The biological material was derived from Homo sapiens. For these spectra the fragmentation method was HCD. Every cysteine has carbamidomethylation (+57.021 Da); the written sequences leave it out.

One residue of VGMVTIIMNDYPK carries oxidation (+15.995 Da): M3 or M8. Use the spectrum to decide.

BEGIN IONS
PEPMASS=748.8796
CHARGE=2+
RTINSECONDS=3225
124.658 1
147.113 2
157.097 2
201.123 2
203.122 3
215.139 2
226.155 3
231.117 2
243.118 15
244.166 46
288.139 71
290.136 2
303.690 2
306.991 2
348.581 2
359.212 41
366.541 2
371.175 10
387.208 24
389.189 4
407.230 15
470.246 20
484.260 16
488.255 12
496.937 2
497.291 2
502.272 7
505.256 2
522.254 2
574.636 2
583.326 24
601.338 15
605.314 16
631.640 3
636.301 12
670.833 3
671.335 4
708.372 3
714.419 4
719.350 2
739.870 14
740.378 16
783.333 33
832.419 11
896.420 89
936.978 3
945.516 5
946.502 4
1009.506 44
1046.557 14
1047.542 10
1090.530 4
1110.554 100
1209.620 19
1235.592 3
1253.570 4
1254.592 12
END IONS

VGMVTIIM(+15.99)NDYPK, with M8 as the site. b3 at 288.139, y7 at 896.420 and y9 at 1110.554: consistent with M8, not with M3.

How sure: 99%
Ions assigned:
  147.113 y1
  157.097 b2
  201.123 internal-VT
  203.122 internal-MV-CO
  215.139 internal-TI
  226.155 y2-H2O
  231.117 internal-MV
  244.166 y2
  288.139 b3
  359.212 a4
  387.208 b4
  389.189 internal-GMVT
  407.230 y3
  470.246 b5-H2O
  488.255 b5
  505.256 y8++
  522.254 y4
  583.326 b6-H2O
  601.338 b6
  605.314 y10++
  636.301 y5
  670.833 y11++
  671.335 y11++ iso1
  714.419 b7
  739.870 p-H2O++
  740.378 p-H2O++ iso1
  783.333 y6
  832.419 y7-CH4SO
  896.420 y7
  1009.506 y8
  1046.557 y9-CH4SO
  1090.530 b10
  1110.554 y9
  1209.620 y10
  1235.592 b11-H2O